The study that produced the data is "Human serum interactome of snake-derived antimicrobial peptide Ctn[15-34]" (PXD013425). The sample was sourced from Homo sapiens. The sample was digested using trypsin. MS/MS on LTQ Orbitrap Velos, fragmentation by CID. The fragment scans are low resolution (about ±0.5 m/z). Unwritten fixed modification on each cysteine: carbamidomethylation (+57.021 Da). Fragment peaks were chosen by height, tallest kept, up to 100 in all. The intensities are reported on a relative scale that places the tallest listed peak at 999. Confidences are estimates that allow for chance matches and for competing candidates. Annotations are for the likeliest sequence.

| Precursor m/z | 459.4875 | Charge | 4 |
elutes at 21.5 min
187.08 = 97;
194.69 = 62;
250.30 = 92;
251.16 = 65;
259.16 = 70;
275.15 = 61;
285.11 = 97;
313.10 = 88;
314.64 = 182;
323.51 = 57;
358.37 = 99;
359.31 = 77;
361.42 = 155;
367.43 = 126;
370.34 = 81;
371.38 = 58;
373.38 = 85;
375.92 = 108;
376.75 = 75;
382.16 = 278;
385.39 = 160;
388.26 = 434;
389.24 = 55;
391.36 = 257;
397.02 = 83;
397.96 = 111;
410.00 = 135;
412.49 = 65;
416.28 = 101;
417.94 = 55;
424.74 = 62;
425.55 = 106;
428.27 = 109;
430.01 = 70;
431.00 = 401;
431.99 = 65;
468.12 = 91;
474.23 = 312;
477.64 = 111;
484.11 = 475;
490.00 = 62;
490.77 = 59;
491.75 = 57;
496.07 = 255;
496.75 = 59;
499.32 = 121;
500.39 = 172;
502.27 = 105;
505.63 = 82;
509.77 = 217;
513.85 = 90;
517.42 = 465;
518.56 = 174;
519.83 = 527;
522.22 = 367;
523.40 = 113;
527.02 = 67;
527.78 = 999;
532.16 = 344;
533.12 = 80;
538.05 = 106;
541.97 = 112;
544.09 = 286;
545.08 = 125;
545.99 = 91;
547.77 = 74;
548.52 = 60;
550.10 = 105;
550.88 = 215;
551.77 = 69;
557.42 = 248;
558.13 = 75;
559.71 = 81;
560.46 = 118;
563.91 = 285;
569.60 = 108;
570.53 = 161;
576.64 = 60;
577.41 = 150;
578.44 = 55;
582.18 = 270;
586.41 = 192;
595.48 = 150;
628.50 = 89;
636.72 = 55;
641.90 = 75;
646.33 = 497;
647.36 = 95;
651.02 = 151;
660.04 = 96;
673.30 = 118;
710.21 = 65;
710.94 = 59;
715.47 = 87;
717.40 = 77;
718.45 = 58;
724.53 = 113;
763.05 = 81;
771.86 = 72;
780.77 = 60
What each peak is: 519.83 = y14³⁺; 646.33 = y5; 517.42 = y4; 388.26 = y3; 431.00 = y12³⁺; 474.23 = y8²⁺ or y13³⁺; 518.56 = y4 13C; 595.48 = b11²⁺; 673.30 = b6; 724.53 = b13²⁺; 416.28 = b3; 660.04 = b12²⁺; 647.36 = y5 13C; 559.71 = b10²⁺; 717.40 = y6; 275.15 = y2; 389.24 = y3 13C
Peptide candidates:
1. [+27.9949]-HLHEGAKSETAEELKK | fair
2. HLHEGAKS[+27.9949]ETAEELKK | speculative
The fragments leave the site open.
Precursor neutral mass: 1833.921 Da